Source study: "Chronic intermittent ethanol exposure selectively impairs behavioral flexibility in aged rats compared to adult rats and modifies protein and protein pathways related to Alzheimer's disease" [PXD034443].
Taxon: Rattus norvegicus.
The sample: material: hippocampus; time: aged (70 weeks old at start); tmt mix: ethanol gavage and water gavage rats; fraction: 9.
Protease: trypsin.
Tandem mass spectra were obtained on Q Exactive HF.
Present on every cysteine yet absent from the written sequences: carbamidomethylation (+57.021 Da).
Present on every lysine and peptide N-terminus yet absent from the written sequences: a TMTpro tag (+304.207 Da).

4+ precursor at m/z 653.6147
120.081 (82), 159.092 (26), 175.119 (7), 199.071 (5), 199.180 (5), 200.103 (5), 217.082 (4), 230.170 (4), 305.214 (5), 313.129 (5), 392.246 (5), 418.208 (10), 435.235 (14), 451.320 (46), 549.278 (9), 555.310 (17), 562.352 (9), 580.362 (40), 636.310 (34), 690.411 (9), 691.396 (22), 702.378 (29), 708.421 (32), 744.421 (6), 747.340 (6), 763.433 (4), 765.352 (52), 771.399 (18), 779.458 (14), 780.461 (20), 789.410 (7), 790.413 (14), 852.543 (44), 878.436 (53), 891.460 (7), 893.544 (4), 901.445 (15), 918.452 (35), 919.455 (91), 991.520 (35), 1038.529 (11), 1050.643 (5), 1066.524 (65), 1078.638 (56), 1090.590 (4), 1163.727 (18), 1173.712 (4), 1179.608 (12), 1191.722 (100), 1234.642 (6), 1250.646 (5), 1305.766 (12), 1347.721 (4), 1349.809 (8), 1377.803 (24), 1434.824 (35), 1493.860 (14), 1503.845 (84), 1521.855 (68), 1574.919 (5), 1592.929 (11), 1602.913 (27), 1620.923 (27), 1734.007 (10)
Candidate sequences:
#1 KDPELWGSVLLESNPYR, probability 99%
Modified residues: only the fixed ones; Monoisotopic mass: 2610.4303 Da; Cleavages seen: 13 of 16; Organism: Rattus norvegicus; Precursor neutral mass: 2610.430 Da; Residues the ladder does not order: K1-D2, P3-E4, P15-Y16
Fragment assignments: 159.092 = W immonium, 175.119 = y(1), 199.071 = int ES-H2O, 217.082 = int ES, 305.214 = intact tag, 418.208 = y(3)-NH3, 435.235 = y(3), 549.278 = y(4), 636.310 = y(5), 747.340 = y(6)-H2O, 765.352 = y(6), 852.543 = b(2), 878.436 = y(7), 991.520 = y(8), 1050.643 = a(4), 1078.638 = b(4), 1090.590 = y(9), 1163.727 = a(5), 1173.712 = b(5)-H2O, 1191.722 = b(5), 1234.642 = y(11), 1349.809 = a(6), 1377.803 = b(6), 1434.824 = b(7), 1493.860 = a(8), 1503.845 = b(8)-H2O, 1521.855 = b(8), 1592.929 = a(9), 1602.913 = b(9)-H2O, 1620.923 = b(9), 1734.007 = b(10)